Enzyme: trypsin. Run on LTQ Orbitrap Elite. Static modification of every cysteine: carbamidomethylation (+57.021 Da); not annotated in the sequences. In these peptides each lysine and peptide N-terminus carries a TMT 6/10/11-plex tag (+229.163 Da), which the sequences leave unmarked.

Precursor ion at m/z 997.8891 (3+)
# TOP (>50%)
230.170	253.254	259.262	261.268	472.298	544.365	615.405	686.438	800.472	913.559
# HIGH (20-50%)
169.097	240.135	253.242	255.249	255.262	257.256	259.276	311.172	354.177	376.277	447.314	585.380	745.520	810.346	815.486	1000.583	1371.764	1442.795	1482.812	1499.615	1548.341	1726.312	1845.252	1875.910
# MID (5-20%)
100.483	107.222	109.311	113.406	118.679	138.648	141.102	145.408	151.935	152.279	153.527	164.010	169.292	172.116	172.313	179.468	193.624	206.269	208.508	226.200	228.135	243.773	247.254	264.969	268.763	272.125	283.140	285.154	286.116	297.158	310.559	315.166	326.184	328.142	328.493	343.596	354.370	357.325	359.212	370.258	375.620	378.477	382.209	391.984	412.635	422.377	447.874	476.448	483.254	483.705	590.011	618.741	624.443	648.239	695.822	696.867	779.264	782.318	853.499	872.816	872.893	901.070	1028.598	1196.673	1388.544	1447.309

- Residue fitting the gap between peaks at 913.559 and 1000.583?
  The spacing of 87.024 matches serine (S), whose residue mass is 87.032.

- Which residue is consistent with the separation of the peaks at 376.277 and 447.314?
  With a residue mass of 71.037, alanine (A) matches the gap of 71.037.

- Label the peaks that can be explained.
  - 376.277: y1
- 447.314: y2
- 544.365: y3
- 615.405: y4
- 815.486: y6
- 1028.598: y9
- 1196.673: y11
- 359.212: b1
- 472.298: b2
- 585.380: b3
- 686.438: b4
- 800.472: b5
- 913.559: b6
- 1000.583: b7
- 1371.764: b12
- 1442.795: b13
- 228.135: internal VGA
- 240.135: internal AAP
- 272.125: internal AAE
- 283.140: internal PAGG
- 285.154: internal GVGA
- 297.158: internal GAAP
- 311.172: internal AAPA
- 315.166: internal NIS
- 354.177: internal PAGGA
- 382.209: internal PAAAA
- 230.170: tag ion

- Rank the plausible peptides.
  ELITNISSGVGAAPAGGAPAAAAEAAPAK
Certainty: high

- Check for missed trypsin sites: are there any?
  Zero.

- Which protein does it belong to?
  Large ribosomal subunit protein P1 (MGAL_10B003333, A0A8B6BTE6), residues 58 to 86.

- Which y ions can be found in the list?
  y1, y2, y3, y4, y6, y9 and y11.

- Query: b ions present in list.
  b1, b2, b3, b4, b5, b6, b7, b12 and b13.